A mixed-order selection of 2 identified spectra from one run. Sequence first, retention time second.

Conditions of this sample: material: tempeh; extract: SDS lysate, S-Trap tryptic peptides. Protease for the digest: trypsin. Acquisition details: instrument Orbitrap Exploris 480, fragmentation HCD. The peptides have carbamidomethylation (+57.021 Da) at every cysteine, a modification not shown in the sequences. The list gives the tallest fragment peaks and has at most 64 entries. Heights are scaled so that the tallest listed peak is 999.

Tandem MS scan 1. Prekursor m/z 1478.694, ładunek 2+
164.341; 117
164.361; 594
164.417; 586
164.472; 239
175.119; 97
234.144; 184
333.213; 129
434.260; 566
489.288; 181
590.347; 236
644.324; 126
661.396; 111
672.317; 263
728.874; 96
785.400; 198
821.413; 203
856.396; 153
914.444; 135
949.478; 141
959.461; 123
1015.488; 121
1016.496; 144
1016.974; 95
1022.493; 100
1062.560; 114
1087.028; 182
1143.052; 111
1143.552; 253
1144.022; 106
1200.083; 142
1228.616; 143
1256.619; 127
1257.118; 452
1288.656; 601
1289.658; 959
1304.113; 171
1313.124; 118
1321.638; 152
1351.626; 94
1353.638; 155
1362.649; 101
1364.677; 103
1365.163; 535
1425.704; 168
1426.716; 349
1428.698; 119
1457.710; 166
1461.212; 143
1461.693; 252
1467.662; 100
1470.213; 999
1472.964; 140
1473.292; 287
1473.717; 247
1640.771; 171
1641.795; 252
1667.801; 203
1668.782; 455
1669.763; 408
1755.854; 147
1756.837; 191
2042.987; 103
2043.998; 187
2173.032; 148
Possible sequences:
  VESEGGLIETWNSQ(deam)HPELQCAGVTVSK - 95%
Marked peaks: y2 (234.144); y3 (333.213); y4 (434.260); y6 (590.347); a7 (644.324); y7 (661.396); b7 (672.317); b8 (785.400); y8 (821.413); b9 (914.444); y9 (949.478); b10 (1015.488); b10 13C (1016.496); y10 (1062.560); y20²⁺ (1143.052); y20²⁺ 13C (1143.552); y23²⁺ (1256.619); y12 (1288.656); b24-NH3²⁺ (1304.113); b25-NH3²⁺ (1353.638); y13 (1425.704); p-NH3²⁺ (1470.213); y15 (1641.795); b15 (1668.782); y16 (1755.854); y18 (2042.987); y18 13C (2043.998)
Eluted at 77.0 min

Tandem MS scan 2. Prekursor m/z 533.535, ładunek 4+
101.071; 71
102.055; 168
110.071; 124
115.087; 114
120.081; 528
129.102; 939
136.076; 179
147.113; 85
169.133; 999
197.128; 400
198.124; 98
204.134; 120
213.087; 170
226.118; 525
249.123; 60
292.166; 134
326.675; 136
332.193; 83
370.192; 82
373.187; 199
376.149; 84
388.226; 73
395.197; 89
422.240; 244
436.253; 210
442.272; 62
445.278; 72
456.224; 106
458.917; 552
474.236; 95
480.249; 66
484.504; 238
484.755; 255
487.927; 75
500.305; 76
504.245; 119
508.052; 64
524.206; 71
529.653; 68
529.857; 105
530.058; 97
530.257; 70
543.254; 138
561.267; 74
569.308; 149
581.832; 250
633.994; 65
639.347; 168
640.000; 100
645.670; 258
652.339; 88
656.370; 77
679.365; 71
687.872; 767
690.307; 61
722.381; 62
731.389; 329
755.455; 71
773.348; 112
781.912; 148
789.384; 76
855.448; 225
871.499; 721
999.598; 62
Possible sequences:
  PVPQFTSPDYKPSNKLQGK - 99%
Marked peaks: imm Q (101.071); imm F (120.081); y1-H2O (129.102); imm Y (136.076); y1 (147.113); a2 (169.133); b2 (197.128); PQ-CO internal (198.124); y2 (204.134); PD internal (213.087); PQ internal (226.118); FT internal (249.123); YK internal (292.166); y3 (332.193); PQF internal (373.187); PDY internal (376.149); y10³⁺ (388.226); b4 (422.240); y8²⁺ (436.253); y4 (445.278); y12³⁺ (458.917); PQFT internal (474.236); y17⁴⁺ (484.504); y17⁴⁺ 13C (484.755); y13³⁺ (487.927); y9²⁺ (500.305); PDYK internal (504.245); PQFTS internal (561.267); b5 (569.308); y10²⁺ (581.832); y11²⁺ (639.347); y17³⁺ (645.670); b6-H2O (652.339); y12-NH3²⁺ (679.365); y12²⁺ (687.872); y13-H2O²⁺ (722.381); y13²⁺ (731.389); y14²⁺ (781.912); y15²⁺ (855.448); y8 (871.499); y9 (999.598)
Eluted at 50.2 min